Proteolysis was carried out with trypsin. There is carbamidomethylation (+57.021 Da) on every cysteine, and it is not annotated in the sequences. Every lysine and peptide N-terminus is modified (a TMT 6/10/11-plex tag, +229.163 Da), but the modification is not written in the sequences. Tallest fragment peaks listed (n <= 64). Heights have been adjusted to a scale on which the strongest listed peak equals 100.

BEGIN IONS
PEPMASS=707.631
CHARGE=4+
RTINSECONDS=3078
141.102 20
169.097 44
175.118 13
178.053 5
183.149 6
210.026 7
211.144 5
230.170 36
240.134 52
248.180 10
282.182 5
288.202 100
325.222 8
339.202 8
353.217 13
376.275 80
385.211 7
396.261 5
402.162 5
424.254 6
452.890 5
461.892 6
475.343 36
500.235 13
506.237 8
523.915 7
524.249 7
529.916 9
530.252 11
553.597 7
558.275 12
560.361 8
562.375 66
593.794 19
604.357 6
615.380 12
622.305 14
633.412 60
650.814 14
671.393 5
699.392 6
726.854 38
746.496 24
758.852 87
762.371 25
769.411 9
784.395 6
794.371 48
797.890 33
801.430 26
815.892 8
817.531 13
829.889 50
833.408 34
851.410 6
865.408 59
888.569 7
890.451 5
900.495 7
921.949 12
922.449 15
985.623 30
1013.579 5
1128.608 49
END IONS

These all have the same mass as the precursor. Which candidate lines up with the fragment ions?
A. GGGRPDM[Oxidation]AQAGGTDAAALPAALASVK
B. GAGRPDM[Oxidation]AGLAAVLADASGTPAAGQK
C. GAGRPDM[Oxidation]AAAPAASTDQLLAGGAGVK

Choice A (GGGRPDM[Oxidation]AQAGGTDAAALPAALASVK). Matched b and y ions: 19 for A, 1 for B and 2 for C.

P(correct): 99%
Matched peaks: 141.102 internal-PA-28 | 169.097 internal-PA | 183.149 internal-LP-28 | 211.144 internal-LP | 230.170 intact tag | 240.134 internal-PAA | 282.182 internal-ALP | 353.217 internal-AALP | 376.275 y1 | 385.211 b6^2 | 424.254 internal-PAALA | 475.343 y2 | 558.275 b9^2 | 562.375 y3 | 593.794 b10^2 | 622.305 b11^2 | 633.412 y4 | 650.814 b12^2 | 746.496 y5 | 758.852 b14^2 | 769.411 b6 | 794.371 b15^2 | 817.531 y6 | 829.889 b16^2 | 865.408 b17^2 | 888.569 y7 | 921.949 b18^2 | 922.449 b18^2 iso1 | 985.623 y8
Another precursor seems to contribute: GTLGQDVIDIR [z=2] - 175.118 y1 | 288.202 y2 | 615.380 y5 | 801.430 b6 | 900.495 b7 | 1013.579 b8 | 1128.608 b9